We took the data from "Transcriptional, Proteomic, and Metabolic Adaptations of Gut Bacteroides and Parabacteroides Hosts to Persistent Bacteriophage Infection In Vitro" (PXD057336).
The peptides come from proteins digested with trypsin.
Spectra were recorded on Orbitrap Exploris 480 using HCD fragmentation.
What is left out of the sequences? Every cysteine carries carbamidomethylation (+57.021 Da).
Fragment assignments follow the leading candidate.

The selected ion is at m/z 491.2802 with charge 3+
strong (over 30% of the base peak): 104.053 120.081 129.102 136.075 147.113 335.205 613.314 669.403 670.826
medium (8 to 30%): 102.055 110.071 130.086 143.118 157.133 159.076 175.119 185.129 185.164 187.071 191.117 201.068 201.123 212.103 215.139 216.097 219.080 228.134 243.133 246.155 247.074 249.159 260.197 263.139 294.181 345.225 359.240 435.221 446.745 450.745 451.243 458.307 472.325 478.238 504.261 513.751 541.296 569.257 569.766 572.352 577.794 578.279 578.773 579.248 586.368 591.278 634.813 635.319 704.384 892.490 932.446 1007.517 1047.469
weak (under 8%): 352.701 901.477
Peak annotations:
imm E 102.055
imm Y 136.075
a2 157.133
y1 175.119
b2 185.129
internal AVG 228.134
y6²⁺ 335.205
y3 345.225
y4 458.307
b6 541.296
y5 572.352
y6 669.403
Peptide call: IAVGAEYVPNLLGR
Conf.: high, 99%
Modified residues: none
Molecular formula: C67H110N18O19
Bond coverage: 7 of 13
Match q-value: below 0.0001
Precursor neutral mass: 1470.819 Da